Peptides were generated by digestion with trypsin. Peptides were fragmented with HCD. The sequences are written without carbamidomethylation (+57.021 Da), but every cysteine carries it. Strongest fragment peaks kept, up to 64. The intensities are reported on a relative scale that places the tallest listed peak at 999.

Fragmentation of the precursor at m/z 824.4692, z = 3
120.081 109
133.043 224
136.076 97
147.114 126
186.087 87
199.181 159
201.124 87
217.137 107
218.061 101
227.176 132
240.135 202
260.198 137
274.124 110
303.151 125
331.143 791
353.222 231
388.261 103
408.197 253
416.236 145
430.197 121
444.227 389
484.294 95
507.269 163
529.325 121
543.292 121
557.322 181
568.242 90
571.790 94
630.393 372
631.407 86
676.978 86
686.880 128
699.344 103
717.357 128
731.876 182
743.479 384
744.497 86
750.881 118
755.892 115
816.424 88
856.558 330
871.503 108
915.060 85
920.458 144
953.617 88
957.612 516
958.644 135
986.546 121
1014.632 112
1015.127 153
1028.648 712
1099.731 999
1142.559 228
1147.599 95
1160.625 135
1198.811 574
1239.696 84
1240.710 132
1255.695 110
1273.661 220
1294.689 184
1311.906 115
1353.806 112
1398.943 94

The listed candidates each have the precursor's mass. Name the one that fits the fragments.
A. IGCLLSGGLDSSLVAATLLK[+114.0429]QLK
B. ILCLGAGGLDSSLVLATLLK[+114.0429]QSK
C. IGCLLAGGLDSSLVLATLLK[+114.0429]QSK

Pick A, IGCLLSGGLDSSLVAATLLK[+114.0429]QLK. Matches (b and y ions) = 12 for A, 4 for B and 4 for C.

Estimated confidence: 99%
Matched peaks: imm. C(cam) at 133.043; y(1) at 147.114; y(2) at 260.198; a(3) at 303.151; b(3) at 331.143; y(3) at 388.261; a(4) at 416.236; b(4) at 444.227; internal-LK[+114.0429]Q at 484.294; a(5) at 529.325; b(5) at 557.322; y(4) at 630.393; y(4) M+1 at 631.407; y(5) at 743.479; y(6) at 856.558; y(7) at 957.612; y(8) at 1028.648; b(12)-H2O at 1142.559; b(13) at 1273.661